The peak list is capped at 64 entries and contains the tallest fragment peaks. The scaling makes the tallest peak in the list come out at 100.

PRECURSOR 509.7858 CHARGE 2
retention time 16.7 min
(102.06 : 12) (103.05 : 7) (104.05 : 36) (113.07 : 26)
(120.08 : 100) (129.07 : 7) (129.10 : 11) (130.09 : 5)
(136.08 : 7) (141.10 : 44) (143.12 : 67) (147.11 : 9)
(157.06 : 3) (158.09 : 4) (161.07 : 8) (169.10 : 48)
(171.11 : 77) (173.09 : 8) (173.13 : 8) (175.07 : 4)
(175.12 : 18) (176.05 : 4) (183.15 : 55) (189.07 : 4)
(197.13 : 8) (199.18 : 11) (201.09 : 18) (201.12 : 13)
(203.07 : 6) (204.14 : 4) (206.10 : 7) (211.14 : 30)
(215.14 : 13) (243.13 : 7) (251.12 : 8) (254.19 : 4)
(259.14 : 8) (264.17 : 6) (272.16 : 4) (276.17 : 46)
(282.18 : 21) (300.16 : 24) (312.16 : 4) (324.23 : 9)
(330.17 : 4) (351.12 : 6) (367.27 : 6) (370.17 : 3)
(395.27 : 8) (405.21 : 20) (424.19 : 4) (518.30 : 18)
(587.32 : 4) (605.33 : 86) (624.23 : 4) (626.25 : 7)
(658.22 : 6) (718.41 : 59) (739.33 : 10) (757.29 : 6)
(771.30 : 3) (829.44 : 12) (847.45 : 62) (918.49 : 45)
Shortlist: {"VAELSLETR isolated at M+1": "99%"}
Intensity explained: 54%
Cleavages seen: 8 of 8
Protein match: Gas vesicle protein GvpC (gvpC, A0ACC7S114)
Protein positions: 19-27
Protein's organism: Dolichospermum flos-aquae
Neutral mass: 1017.557 Da (M+1 peak)
Ions assigned: 175.12 [y(1)+] | 276.17 [y(2)+] | 405.21 [y(3)+] | 518.30 [y(4)+] | 605.33 [y(5)+] | 718.41 [y(6)+] | 847.45 [y(7)+] | 918.49 [y(8)+] | 171.11 [b(2)+] | 300.16 [b(3)+] | 158.09 [y(1)-NH3+] | 259.14 [y(2)-NH3+] | 587.32 [y(5)-H2O+] | 829.44 [y(7)-H2O+] | 143.12 [a(2)+] | 272.16 [a(3)+] | 173.09 [AE-CO internal] | 173.13 [LS-CO internal] | 201.09 [AE internal] | 201.12 [LS internal] | 215.14 [EL-CO internal] | 243.13 [EL internal] | 312.16 [ELS-H2O internal] | 330.17 [ELS internal] | 102.06 [E immonium]

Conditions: Sample organism: Dolichospermum flos-aquae 04-10. Sample details: material: purified gas vesicles; treatment: cross-linker DSSO. Proteins were cut into peptides with trypsin. Setup: Q Exactive HF, HCD.